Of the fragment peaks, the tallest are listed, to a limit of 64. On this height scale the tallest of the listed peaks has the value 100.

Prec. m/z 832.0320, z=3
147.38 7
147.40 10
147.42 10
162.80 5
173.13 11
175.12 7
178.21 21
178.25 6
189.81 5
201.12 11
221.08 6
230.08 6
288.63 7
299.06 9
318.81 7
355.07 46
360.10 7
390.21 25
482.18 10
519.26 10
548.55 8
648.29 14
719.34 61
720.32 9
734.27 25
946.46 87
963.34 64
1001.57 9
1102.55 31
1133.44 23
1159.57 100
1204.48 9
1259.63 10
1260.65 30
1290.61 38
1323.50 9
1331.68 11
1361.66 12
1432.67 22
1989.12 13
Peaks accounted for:
- y1, 175.12
- y3, 390.21
- y4, 519.26
- y5, 648.29
- y6, 719.34
- y8, 946.46
- y10, 1102.55
- y11, 1159.57
- y12, 1290.61
- y13, 1361.66
- y14, 1432.67
- b7, 734.27
- b9, 963.34
- b11, 1133.44
- b12, 1204.48
- ND internal, 230.08
Peptide matches:
- M[+15.9949]AGDDDINDVAAMGGVNLAEESQR [near certain, 99%]
Modifications: oxidation on M1
Error: -0.2 ppm
Share of listed intensity explained: 66%
Backbone bonds with an ion: 13 of 23
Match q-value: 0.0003
Order taken from the database: M1-I7, N8-D9, G15-V16, N17-L18, S22-Q23

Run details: The study's record names Spodoptera frugiperda and Trichoplusia ni. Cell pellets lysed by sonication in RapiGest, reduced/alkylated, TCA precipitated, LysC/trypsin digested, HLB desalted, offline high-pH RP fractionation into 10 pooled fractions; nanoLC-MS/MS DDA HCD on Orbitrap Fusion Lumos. Sample conditions: strain: High Five; material: cells; extract: tryptic peptides, high pH reversed-phase prefractionated; method: MaxQuant Andromeda peak list, HCD FTMS. Cleaved with trypsin. Note that fragments of known charge are reported as if singly charged.